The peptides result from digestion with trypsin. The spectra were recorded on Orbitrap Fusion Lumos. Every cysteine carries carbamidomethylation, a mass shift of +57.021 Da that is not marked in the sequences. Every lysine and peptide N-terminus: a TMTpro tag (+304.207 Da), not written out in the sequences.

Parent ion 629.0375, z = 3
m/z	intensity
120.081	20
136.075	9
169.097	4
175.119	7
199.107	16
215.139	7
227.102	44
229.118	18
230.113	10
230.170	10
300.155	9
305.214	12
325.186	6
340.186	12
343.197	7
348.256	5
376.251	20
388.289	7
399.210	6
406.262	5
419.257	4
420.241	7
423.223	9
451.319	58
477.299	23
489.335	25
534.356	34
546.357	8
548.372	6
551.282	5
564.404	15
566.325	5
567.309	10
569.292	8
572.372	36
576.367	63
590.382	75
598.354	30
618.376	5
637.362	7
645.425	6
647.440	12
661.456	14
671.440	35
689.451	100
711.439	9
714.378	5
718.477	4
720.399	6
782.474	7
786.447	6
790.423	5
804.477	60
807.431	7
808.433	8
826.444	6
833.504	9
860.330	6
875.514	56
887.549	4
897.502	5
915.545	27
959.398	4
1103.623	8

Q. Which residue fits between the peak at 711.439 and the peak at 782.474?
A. The two peaks differ by 71.035; this matches alanine (A), residue mass 71.037.

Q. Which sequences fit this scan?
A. TAVLDAIDALM(+15.99)K (very high, 99%)

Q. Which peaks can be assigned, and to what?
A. y(1) +K = 451.32 | y(2) +M(+15.99) = 598.35 | y(3) +L = 711.44 | y(4) +A = 782.47 | y(5) +D = 897.50 | b(1) +T = 406.26 | b(2) +A = 477.30 | b(3) +V = 576.37 | b(4) +L = 689.45 | b(5) +D = 804.48 | b(6) +A = 875.51 | b(8) +ID = 1103.62 | y(2)-CH4SO = 534.36 | y(3)-CH4SO = 647.44 | y(4)-CH4SO = 718.48 | y(5)-CH4SO = 833.50 | b(4)-H2O = 671.44 | a(3) = 548.37 | a(4) = 661.46 | internal-LD = 229.12 | internal-LDA = 300.16 | whole tag = 305.21